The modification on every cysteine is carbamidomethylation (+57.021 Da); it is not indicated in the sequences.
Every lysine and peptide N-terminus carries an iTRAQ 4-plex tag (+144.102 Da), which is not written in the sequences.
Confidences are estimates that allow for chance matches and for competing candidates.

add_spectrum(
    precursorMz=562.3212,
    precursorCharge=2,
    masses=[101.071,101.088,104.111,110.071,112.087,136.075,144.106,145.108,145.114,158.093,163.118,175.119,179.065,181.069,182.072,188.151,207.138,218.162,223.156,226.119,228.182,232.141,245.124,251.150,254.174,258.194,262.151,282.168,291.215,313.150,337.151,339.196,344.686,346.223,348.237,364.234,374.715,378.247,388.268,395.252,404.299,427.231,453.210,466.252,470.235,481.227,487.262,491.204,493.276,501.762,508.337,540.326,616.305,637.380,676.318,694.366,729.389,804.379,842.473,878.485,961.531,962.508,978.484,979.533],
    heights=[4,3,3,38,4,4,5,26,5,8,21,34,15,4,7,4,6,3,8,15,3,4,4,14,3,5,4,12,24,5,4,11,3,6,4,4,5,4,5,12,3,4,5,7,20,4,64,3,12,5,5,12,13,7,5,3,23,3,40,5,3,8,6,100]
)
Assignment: HLIEPQSR (prob. 99%)
PTMs: only the fixed ones; Elemental formula: C46[13C]3H82N15[15N]O14; Theoretical neutral mass: 1122.6267 Da; Precursor mass error: +1.0 ppm; Intensity explained: 48%; Bonds covered: 6 of 7; From protein: Y-linked serine-like protease (Prssly, A0A060GQ68); Neutral mass: 1122.628 Da; Order not fixed by the main ion series: P5-Q6
Assigned peaks: 487.262 y4; 842.473 y7; 110.071 imm(H); 175.119 y1; 145.108 cleaved tag; 729.389 y6; 470.235 y4-NH3; 226.119 internal PQ; 616.305 y5; 395.252 b2; 282.168 b1; 158.093 y1-NH3; 637.380 b4; 313.150 internal PQS; 508.337 b3; 245.124 y2-NH3; 262.151 y2; 101.071 imm(Q); 112.087 imm(R-NH3); 254.174 a1

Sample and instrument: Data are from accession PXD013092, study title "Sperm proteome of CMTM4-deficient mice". In terms of species, the sample is from Mus musculus. Conditions of this sample: material: sperm; itraq mix: Cmtm4 knockout and wild type. Protease used: trypsin. Spectrometer: Q Exactive.